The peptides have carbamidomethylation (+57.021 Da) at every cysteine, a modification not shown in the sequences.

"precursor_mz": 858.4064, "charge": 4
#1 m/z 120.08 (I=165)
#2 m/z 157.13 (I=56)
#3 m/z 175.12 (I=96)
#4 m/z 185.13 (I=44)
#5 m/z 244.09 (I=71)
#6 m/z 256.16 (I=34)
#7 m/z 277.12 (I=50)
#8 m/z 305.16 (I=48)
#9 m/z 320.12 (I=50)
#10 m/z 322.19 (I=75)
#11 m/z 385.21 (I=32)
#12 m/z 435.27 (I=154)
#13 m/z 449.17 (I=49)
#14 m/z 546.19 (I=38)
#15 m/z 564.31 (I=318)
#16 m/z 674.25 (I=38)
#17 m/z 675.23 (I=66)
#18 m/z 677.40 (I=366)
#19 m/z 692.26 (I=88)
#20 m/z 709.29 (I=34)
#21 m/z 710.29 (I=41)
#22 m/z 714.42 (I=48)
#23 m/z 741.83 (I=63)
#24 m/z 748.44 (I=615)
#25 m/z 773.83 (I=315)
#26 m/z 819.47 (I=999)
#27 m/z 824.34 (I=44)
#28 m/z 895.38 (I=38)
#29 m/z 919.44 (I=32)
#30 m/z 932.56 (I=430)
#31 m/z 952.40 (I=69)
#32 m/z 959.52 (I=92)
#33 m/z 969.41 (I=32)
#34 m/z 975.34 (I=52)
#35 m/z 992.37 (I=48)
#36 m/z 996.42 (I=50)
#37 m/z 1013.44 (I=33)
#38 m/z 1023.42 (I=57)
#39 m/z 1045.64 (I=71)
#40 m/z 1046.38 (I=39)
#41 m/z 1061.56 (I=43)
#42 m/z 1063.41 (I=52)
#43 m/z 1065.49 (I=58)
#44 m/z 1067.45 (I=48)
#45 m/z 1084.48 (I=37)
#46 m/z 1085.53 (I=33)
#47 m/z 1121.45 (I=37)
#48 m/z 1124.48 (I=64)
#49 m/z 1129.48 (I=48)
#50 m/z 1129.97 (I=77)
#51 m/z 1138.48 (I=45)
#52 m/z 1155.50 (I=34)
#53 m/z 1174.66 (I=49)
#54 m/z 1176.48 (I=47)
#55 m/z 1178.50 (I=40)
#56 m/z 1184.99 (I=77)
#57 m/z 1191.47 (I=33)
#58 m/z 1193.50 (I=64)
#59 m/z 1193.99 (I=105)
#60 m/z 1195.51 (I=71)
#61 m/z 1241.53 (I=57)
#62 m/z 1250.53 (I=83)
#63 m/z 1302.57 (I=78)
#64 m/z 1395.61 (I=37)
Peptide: GDFENEGNEAQATANQHNGSADQLLAAIEIFR [very likely]
Modifications: none
Molecular formula: C144H220N44O54
Calculated mass: 3429.5822 Da
Mass error: +4.2 ppm
Intensity explained: 70%
Bonds covered: 15 of 31
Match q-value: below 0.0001
From protein: Rhoptry neck protein 2 (RON2, B6KV60)
Residues: 368-399
Precursor neutral mass: 3429.596 Da
Marked peaks:
mz,ion
819.47,y7
748.44,y6
932.56,y8
677.40,y5
564.31,y4
120.08,Imm-F
435.27,y3
1193.99,b23^2 isotope
175.12,y1
692.26,b6
1184.99,b23-NH3^2
322.19,y2
244.09,int EN
1045.64,y9
675.23,b6-NH3
1193.50,b23^2
1241.53,b24-NH3^2
157.13,int LA-CO
975.34,b9-NH3
1063.41,b10
320.12,b3
277.12,int FE
449.17,b4
992.37,b9
305.16,y2-NH3
185.13,int LA
1046.38,b10-NH3
546.19,b5-NH3
674.25,b6-H2O
256.16,int LAA
1191.47,b11
385.21,int AAIE

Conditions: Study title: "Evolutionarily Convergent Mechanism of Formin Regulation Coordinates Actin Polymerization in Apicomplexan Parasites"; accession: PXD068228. The sample material stems from Toxoplasma gondii ME49. Recorded for this sample: strain: ME49; extract: in-gel tryptic digest. Proteins were digested with trypsin. Spectra were acquired on Orbitrap Eclipse.